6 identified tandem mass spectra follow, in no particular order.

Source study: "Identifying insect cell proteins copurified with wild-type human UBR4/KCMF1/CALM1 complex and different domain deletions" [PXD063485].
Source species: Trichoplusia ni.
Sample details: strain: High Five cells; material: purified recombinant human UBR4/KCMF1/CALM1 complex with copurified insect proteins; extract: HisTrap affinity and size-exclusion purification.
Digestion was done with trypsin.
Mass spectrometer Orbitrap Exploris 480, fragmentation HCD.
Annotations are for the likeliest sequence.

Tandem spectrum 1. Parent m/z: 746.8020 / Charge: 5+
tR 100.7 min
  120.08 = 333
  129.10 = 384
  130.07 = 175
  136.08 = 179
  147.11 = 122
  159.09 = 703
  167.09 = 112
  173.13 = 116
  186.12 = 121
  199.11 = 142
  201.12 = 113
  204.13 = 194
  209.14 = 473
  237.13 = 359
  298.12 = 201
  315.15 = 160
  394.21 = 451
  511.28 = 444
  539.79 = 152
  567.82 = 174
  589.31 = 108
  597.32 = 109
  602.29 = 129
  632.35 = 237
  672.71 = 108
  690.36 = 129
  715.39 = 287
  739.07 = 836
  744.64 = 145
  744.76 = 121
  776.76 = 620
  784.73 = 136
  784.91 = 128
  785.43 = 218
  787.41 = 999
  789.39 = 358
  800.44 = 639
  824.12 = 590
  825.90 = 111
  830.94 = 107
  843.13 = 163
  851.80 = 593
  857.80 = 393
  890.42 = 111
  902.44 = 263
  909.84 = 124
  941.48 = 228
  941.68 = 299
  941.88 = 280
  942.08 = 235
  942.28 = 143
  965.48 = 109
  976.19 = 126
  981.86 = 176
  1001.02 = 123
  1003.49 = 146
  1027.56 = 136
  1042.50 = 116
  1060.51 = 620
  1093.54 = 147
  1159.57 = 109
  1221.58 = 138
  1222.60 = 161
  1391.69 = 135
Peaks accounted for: 147.11 [y1] | 589.31 [y5] | 690.36 [y6] | 787.41 [y7] | 394.21 [y7^2+] | 902.44 [y8] | 1003.49 [y9] | 1060.51 [y10] | 1159.57 [y11] | 632.35 [b12^2+] | 597.32 [b17^3+] | 672.71 [b19^3+] | 715.39 [b20^3+] | 739.07 [b21^3+] | 776.76 [b22^3+] | 800.44 [b23^3+] | 824.12 [b24^3+] | 857.80 [b25^3+] | 909.84 [b27^3+] | 981.86 [b29^3+] | 129.10 [y1-H2O] | 1042.50 [y10-H2O] | 784.91 [y16-H2O^2+] | 173.13 [int IS-CO] | 199.11 [int PT] | 201.12 [int IS] | 136.08 [imm. Y]
Top candidate: SSDGISPPPRIRRGPTDILQALAATVGTDPTAAHYK, probability 0.90
Formula: C162H265N49O52; Theoretical neutral mass: 3728.9598 Da; Precursor error: +3.7 ppm; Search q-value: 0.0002

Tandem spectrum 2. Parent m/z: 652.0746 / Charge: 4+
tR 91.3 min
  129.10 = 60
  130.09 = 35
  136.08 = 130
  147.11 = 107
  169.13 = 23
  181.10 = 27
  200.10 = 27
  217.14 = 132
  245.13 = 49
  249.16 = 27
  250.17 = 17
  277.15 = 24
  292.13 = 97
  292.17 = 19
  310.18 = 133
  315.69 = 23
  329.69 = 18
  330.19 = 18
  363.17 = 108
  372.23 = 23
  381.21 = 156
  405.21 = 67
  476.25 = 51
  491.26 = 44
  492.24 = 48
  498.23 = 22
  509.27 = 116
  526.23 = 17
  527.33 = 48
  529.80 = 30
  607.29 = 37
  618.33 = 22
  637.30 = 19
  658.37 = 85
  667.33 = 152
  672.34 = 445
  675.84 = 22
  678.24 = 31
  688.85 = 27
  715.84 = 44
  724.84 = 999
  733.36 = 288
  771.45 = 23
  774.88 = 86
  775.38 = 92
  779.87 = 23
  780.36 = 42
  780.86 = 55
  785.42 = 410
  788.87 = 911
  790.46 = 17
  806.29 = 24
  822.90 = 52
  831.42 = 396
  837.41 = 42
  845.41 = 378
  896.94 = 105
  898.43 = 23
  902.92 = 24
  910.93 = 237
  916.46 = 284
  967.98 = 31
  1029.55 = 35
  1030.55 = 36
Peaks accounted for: 147.11 [y1] | 310.18 [y2] | 381.21 [y3] | 509.27 [y4] | 672.34 [y5] | 785.42 [y6] | 916.46 [y7] | 1029.55 [y8] | 527.33 [b5] | 658.37 [b6] | 329.69 [b6^2+] | 771.45 [b7] | 529.80 [b9^2+] | 667.33 [b11^2+] | 724.84 [b12^2+] | 788.87 [b13^2+] | 845.41 [b14^2+] | 910.93 [b15^2+] | 129.10 [y1-H2O] | 130.09 [y1-NH3] | 292.17 [y2-H2O] | 491.26 [y4-H2O] | 492.24 [y4-NH3] | 715.84 [b12-H2O^2+] | 779.87 [b13-H2O^2+] | 780.36 [b13-NH3^2+] | 200.10 [int QA] | 217.14 [int LM-CO] | 245.13 [int LM] | 249.16 [int IY-CO] | 277.15 [int IY] | 292.13 [int YQ] | 363.17 [int YQA] | 405.21 [int IYQ] | 476.25 [int IYQA] | 526.23 [int YQAY] | 136.08 [imm. Y] | 780.86 [b13-NH3^2+ isotope] | 1030.55 [y8 isotope]
Top candidate: GTRVLMLMRC[Carbamidomethyl]DDQLMIYQAYK, probability 0.99
Formula: C112H185N31O32S4; Theoretical neutral mass: 2604.2685 Da; Precursor error: +0.3 ppm; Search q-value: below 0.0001

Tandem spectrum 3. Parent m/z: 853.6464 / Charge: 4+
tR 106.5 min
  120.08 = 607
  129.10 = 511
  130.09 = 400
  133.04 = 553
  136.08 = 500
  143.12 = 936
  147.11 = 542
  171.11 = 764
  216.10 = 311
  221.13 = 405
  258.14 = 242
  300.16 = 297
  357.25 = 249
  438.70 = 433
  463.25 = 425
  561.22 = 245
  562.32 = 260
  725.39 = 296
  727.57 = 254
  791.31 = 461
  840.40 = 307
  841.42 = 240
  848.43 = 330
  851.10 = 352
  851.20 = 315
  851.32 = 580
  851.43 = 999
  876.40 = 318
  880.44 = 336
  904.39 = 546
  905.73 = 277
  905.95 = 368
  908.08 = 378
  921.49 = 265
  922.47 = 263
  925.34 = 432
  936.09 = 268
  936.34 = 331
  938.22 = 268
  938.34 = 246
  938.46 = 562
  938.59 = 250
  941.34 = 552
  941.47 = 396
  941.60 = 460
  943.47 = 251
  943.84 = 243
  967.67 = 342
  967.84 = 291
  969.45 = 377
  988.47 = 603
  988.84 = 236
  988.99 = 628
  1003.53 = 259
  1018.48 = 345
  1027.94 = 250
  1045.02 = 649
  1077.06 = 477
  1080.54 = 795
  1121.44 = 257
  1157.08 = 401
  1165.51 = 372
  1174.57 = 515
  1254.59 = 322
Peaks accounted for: 147.11 [y1] | 463.25 [y4] | 562.32 [y5] | 725.39 [y6] | 840.40 [y7] | 969.45 [y8] | 880.44 [y14^2+] | 988.47 [y16^2+] | 1045.02 [y17^2+] | 1080.54 [y18^2+] | 1174.57 [y20^2+] | 1254.59 [y21^2+] | 216.10 [b2] | 791.31 [b7] | 904.39 [b8] | 1121.44 [b10] | 561.22 [b10^2+] | 1165.51 [b20^2+] | 129.10 [y1-H2O] | 130.09 [y1-NH3] | 876.40 [a8] | 133.04 [imm. C(cam)] | 136.08 [imm. Y]
Top candidate: SQDRSC[Carbamidomethyl]GIC[Carbamidomethyl]GMALTDMRNYLLEDYVSQTK, probability 0.90
Formula: C140H227N41O50S4; Theoretical neutral mass: 3410.5363 Da; Precursor error: +5.9 ppm; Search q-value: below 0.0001

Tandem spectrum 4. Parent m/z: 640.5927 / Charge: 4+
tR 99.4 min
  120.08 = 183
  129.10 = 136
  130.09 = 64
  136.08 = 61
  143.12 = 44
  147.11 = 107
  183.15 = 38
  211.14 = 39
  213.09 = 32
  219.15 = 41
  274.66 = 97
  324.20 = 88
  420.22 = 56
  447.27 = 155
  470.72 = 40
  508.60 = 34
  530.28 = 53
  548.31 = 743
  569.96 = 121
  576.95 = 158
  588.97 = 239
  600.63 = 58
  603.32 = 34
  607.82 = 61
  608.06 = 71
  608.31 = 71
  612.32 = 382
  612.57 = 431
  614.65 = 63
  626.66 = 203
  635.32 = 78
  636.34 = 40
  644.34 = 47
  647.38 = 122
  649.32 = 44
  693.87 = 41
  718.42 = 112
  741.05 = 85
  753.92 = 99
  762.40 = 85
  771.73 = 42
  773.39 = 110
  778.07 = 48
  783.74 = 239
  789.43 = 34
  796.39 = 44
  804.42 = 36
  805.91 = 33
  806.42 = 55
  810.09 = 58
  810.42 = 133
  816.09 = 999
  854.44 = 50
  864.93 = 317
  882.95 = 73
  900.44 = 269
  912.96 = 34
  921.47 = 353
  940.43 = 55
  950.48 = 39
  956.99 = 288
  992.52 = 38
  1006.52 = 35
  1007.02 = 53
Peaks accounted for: 147.11 [y1] | 447.27 [y4] | 548.31 [y5] | 274.66 [y5^2+] | 647.38 [y6] | 324.20 [y6^2+] | 718.42 [y7] | 753.92 [y14^2+] | 603.32 [y16^3+] | 741.05 [y20^3+] | 783.74 [y21^3+] | 816.09 [y22^3+] | 612.32 [y22^4+] | 211.14 [b2] | 921.47 [b16^2+] | 614.65 [b16^3+] | 956.99 [b17^2+] | 1006.52 [b18^2+] | 129.10 [y1-H2O] | 130.09 [y1-NH3] | 912.96 [b16-NH3^2+] | 183.15 [a2] | 636.34 [prec-NH3^4+] | 120.08 [imm. F] | 612.57 [y22^4+ isotope] | 1007.02 [b18^2+ isotope]
Top candidate: IPQERGAWDVIRGTFDAVTGRSK, probability 0.90
Formula: C112H179N35O34; Theoretical neutral mass: 2558.3354 Da; Precursor error: +2.5 ppm; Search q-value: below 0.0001

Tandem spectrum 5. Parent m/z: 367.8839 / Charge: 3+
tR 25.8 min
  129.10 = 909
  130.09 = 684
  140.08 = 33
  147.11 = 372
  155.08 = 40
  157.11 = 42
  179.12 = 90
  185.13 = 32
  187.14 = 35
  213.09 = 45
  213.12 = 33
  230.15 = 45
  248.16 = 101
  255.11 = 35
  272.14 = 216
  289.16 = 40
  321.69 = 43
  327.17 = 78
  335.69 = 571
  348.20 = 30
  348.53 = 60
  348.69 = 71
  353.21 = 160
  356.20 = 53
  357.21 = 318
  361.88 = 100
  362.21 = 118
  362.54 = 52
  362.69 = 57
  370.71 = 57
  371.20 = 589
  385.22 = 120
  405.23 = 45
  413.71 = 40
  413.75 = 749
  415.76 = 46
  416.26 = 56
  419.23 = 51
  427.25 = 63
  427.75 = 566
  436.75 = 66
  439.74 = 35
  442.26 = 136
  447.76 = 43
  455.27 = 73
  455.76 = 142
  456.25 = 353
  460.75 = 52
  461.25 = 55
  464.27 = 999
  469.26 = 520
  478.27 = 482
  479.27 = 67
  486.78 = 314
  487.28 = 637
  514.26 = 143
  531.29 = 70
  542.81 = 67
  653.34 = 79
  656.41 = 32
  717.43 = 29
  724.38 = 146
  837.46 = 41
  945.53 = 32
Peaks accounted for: 147.11 [y1] | 248.16 [y2] | 717.43 [y6] | 415.76 [y7^2+] | 945.53 [y8] | 272.14 [b2] | 385.22 [b3] | 514.26 [b4] | 335.69 [b5^2+] | 371.20 [b6^2+] | 427.75 [b7^2+] | 478.27 [b8^2+] | 129.10 [y1-H2O] | 130.09 [y1-NH3] | 230.15 [y2-H2O] | 255.11 [b2-NH3] | 653.34 [b5-NH3] | 327.17 [b5-NH3^2+] | 724.38 [b6-NH3] | 362.69 [b6-NH3^2+] | 837.46 [b7-NH3] | 419.23 [b7-NH3^2+] | 469.26 [b8-H2O^2+] | 361.88 [prec-H2O^3+] | 185.13 [int AL] | 362.21 [prec-H2O^3+ isotope]
Top candidate: RDIERALTK, probability 0.99
Formula: C46H84N16O15; Theoretical neutral mass: 1100.6302 Da; Precursor error: -0.3 ppm; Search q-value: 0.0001

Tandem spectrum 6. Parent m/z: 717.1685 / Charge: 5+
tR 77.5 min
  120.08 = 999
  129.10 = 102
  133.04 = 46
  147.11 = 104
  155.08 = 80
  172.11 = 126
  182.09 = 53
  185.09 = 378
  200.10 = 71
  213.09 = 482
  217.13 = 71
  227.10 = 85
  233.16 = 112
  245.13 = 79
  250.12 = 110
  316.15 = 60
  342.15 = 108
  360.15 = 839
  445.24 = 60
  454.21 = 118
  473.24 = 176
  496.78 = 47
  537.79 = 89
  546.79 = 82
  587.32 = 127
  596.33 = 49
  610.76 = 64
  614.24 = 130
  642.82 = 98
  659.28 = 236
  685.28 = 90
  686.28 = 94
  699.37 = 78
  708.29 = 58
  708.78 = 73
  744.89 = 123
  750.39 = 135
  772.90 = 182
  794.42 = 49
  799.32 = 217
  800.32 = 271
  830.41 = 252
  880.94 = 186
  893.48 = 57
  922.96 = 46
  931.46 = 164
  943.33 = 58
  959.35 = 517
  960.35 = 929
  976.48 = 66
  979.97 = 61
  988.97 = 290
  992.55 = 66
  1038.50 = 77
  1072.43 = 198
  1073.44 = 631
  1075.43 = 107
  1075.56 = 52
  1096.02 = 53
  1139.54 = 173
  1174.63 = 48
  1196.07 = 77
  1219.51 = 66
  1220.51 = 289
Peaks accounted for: 147.11 [y1] | 642.82 [y11^2+] | 699.37 [y12^2+] | 772.90 [y13^2+] | 830.41 [y14^2+] | 880.94 [y15^2+] | 931.46 [y16^2+] | 988.97 [y17^2+] | 1038.50 [y18^2+] | 1096.02 [y19^2+] | 1139.54 [y20^2+] | 1196.07 [y21^2+] | 200.10 [b2] | 546.79 [b10^2+] | 596.33 [b11^2+] | 129.10 [y1-H2O] | 979.97 [y17-H2O^2+] | 182.09 [b2-H2O] | 750.39 [b7-NH3] | 976.48 [b9-NH3] | 1075.56 [b10-NH3] | 537.79 [b10-H2O^2+] | 1174.63 [b11-NH3] | 587.32 [b11-H2O^2+] | 744.89 [b14-H2O^2+] | 794.42 [b15-H2O^2+] | 172.11 [a2] | 316.15 [int LSD] | 120.08 [imm. F]
Top candidate: QAPVRSQPEVVLSDVDTTDFLNSERAHADRTK, probability 0.90
Formula: C151H245N47O54; Theoretical neutral mass: 3580.7870 Da; Precursor error: +5.3 ppm; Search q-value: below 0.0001